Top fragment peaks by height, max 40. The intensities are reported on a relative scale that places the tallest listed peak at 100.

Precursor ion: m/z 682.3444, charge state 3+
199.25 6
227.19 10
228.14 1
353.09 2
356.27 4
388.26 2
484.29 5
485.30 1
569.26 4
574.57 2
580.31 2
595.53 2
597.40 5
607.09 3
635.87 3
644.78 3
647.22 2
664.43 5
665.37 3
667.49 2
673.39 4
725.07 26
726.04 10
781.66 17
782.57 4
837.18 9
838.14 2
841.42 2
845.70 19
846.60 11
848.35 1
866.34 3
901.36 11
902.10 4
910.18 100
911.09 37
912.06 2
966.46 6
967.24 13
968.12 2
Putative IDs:
1) ILEQIDENWSKE[Carbamidomethyl]DLQK | 0.30
2) ILEQIDE[Carbamidomethyl]NWSKEDLQK | 0.20
3) ILEQIDENWSKED[Carbamidomethyl]LQK | 0.10
4) ILEQIDENWSK[Carbamidomethyl]EDLQK | 0.05
Fragment assignments, taking the likeliest candidate:
199.25 6 a2
227.19 10 b2
228.14 1 ?
353.09 2 ?
356.27 4 b3
388.26 2 ?
484.29 5 b4
485.30 1 b4 13C
569.26 4 ?
574.57 2 ?
580.31 2 ?
595.53 2 ?
597.40 5 b5
607.09 3 y14+++
635.87 3 ?
644.78 3 y15+++
647.22 2 ?
664.43 5 ?
665.37 3 ?
667.49 2 ?
673.39 4 ?
725.07 26 y11++
726.04 10 ?
781.66 17 y12++
782.57 4 ?
837.18 9 ?
838.14 2 ?
841.42 2 b7
845.70 19 y13++
846.60 11 ?
848.35 1 ?
866.34 3 ?
901.36 11 y14-H2O++ or y14-NH3++
902.10 4 ?
910.18 100 y14++
911.09 37 ?
912.06 2 ?
966.46 6 y15++
967.24 13 ?
968.12 2 ?

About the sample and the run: Sample source (organism): Saccharomyces cerevisiae. Sample conditions: material: Snf2-GFP affinity purification; extract: GFP nanobody pull-down, in-gel trypsin digest. Protein digestion was performed with trypsin. Data acquired on Orbitrap Fusion. The fragment scans are low resolution (about ±0.5 m/z).